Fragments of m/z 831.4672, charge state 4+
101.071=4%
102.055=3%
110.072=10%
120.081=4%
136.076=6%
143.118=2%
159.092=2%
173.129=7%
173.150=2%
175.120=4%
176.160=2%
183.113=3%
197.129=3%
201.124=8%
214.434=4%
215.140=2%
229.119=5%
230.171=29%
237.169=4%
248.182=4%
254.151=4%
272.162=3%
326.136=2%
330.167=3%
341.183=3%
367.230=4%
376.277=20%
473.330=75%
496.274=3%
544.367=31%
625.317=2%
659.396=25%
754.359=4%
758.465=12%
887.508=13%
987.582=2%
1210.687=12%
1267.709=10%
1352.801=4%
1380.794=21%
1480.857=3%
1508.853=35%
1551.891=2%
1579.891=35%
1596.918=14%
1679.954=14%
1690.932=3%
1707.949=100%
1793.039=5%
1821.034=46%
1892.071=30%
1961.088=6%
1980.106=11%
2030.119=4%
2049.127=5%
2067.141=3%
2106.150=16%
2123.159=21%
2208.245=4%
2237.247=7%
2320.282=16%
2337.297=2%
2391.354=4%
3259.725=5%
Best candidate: [TMT6plex]-HEEEVK[TMT6plex]GLQAQIASSGLTVEVDAPK[TMT6plex], probability 99%
Calculated mass: 3321.8389 Da; Intensity explained: 86%; Source protein: Keratin, type I cytoskeletal 18 (KRT18, P05783); Observed mass: 3321.840 Da; Specificity: one end was not made by the enzyme
Peak annotations:
  101.071 immonium Q
  102.055 immonium E
  110.072 immonium H
  173.129 internal-TV-CO
  183.113 internal-TV-H2O
  197.129 internal-LT-H2O
  201.124 internal-TV
  215.140 internal-LT
  229.119 internal-EV
  230.171 whole tag
  237.169 y2++
  254.151 internal-IAS-H2O
  272.162 internal-IAS
  330.167 internal-TVE
  367.230 b1+
  376.277 y1+
  473.330 y2+
  496.274 b2+
  544.367 y3+
  625.317 b3+
  659.396 y4+
  754.359 b4+
  758.465 y5+
  887.508 y6+
  1210.687 b6+
  1267.709 b7+
  1352.801 a8+
  1380.794 b8+
  1480.857 a9+
  1508.853 b9+
  1551.891 a10+
  1579.891 b10+
  1679.954 a11+
  1690.932 b11-NH3+
  1707.949 b11+
  1793.039 a12+
  1821.034 b12+
  1892.071 b13+
  1961.088 b14-H2O+
  2049.127 b15-NH3+
  2123.159 b16+
  2320.282 b18-NH3+
  2337.297 b18+

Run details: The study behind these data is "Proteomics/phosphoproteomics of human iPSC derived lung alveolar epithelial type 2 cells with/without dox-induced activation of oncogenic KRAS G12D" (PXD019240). This sample is of Homo sapiens origin. Conditions of this sample: strain: iPSC line with NKX2-1 GFP and SFTPC tdTomato reporters; material: iPSC-derived alveolar epithelial type 2 cells; genotype: doxycycline-inducible KRAS G12D in AAVS1; extract: whole proteome; tmt mix: doxycycline vs vehicle. The proteins had been digested by trypsin. Acquisition instrument: Q Exactive HF-X. Where isotope peaks gave a fragment's charge, it was converted to its singly charged m/z.